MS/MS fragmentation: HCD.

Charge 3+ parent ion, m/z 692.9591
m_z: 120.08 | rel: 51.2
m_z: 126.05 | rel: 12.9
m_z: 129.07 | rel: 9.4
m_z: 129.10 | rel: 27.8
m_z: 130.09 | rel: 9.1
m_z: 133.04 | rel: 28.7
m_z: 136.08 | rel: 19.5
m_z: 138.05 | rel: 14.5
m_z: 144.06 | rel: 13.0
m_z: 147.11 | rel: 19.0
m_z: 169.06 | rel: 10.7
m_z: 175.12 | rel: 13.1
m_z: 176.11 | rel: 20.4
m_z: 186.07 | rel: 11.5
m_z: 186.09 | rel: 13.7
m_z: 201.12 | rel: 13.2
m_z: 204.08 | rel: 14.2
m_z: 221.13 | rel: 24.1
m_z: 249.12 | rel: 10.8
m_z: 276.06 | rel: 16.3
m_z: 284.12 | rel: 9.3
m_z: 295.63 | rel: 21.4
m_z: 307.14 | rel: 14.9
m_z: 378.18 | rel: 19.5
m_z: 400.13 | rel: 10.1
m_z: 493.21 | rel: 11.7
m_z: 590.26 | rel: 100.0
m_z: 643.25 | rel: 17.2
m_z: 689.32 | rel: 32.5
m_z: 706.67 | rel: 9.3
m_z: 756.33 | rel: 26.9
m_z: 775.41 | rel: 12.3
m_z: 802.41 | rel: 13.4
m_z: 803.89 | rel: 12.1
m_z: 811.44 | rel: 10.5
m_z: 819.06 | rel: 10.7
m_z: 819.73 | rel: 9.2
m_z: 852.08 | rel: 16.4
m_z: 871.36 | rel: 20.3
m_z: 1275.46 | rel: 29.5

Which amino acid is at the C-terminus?
K = lysine.

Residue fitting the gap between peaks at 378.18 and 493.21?
The gap comes to 115.03. The residue that fits is aspartate (D), residue mass 115.03.

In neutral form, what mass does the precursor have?
That works out to 2075.855 Da: (m/z − 1.00728) × 3.

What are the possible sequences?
{"(pyro)-QQC(cam)KDIDEC(cam)DIVPDAC(cam)K": "very strong, 99%"}

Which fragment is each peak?
- 129.10: y1-H2O
- 130.09: y1-NH3
- 133.04: imm C(cam)
- 147.11: y1
- 276.06: internal-C(cam)D
- 284.12: internal-PDA
- 295.63: y5^2+
- 307.14: y2
- 378.18: y3
- 400.13: b3
- 493.21: y4
- 590.26: y5
- 643.25: b5
- 689.32: y6
- 756.33: b6
- 802.41: y7
- 871.36: b7
- 1275.46: b10

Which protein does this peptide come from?
EGF-containing fibulin-like extracellular matrix protein 1 (EFEMP1, Q12805), residues 40 to 56.